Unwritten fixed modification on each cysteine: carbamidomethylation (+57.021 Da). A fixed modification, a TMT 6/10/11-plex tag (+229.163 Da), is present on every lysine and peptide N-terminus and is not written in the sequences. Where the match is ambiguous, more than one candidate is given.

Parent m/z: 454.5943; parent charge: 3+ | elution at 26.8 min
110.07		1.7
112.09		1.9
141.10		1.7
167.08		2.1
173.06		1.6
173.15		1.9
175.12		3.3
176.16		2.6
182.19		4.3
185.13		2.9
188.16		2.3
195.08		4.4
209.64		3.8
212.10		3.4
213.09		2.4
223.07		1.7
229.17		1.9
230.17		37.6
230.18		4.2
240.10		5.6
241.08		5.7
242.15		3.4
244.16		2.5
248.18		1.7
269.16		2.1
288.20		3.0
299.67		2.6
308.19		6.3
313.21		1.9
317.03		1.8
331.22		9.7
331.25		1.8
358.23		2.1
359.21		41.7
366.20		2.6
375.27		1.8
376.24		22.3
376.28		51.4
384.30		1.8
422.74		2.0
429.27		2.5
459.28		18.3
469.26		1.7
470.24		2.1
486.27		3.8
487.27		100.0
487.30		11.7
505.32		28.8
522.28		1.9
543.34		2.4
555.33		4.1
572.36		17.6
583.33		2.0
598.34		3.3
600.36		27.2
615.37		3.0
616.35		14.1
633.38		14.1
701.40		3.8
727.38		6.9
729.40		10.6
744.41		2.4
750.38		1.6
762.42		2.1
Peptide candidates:
1) EQLEQEK, 98%
Modifications: only the fixed ones | Formula: C53[13C]8H102N12[15N]2O20 | Calculated mass: 1360.7604 Da | Precursor mass error: +0.5 ppm | Bond coverage: 6 of 6 | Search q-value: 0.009 | Observed mass: 1360.761 Da | Order not shown by the fragments: none
Fragment ions:
110.07		1.7 "?"
112.09		1.9 "?"
141.10		1.7 "?"
167.08		2.1 "?"
173.06		1.6 "?"
173.15		1.9 "?"
175.12		3.3 "?"
176.16		2.6 "?"
182.19		4.3 "?"
185.13		2.9 "?"
188.16		2.3 "?"
195.08		4.4 "?"
209.64		3.8 "?"
212.10		3.4 "?"
213.09		2.4 "?"
223.07		1.7 "?"
229.17		1.9 "?"
230.17		37.6 "intact tag"
230.18		4.2 "?"
240.10		5.6 "?"
241.08		5.7 "?"
242.15		3.4 "int. QL"
244.16		2.5 "y2-H2O^2"
248.18		1.7 "?"
269.16		2.1 "?"
288.20		3.0 "?"
299.67		2.6 "?"
308.19		6.3 "y3-H2O^2"
313.21		1.9 "?"
317.03		1.8 "?"
331.22		9.7 "a1"
331.25		1.8 "?"
358.23		2.1 "?"
359.21		41.7 "b1"
366.20		2.6 "?"
375.27		1.8 "?"
376.24		22.3 "?"
376.28		51.4 "y1"
384.30		1.8 "?"
422.74		2.0 "?"
429.27		2.5 "?"
459.28		18.3 "a2"
469.26		1.7 "b2-H2O"
470.24		2.1 "b2-NH3"
486.27		3.8 "?"
487.27		100.0 "b2"
487.30		11.7 "y2-H2O"
505.32		28.8 "y2"
522.28		1.9 "?"
543.34		2.4 "?"
555.33		4.1 "?"
572.36		17.6 "a3"
583.33		2.0 "b3-NH3"
598.34		3.3 "?"
600.36		27.2 "b3"
615.37		3.0 "y3-H2O"
616.35		14.1 "y3-NH3"
633.38		14.1 "y3"
701.40		3.8 "a4"
727.38		6.9 "?"
729.40		10.6 "b4"
744.41		2.4 "y4-H2O"
750.38		1.6 "?"
762.42		2.1 "y4"

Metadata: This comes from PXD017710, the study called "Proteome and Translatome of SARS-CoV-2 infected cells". Sampled organism(s): Homo sapiens. Sample conditions: run type: fraction series; material: cells; fraction: 1. The protease here was trypsin. Instrument and fragmentation method: Q Exactive HF, HCD.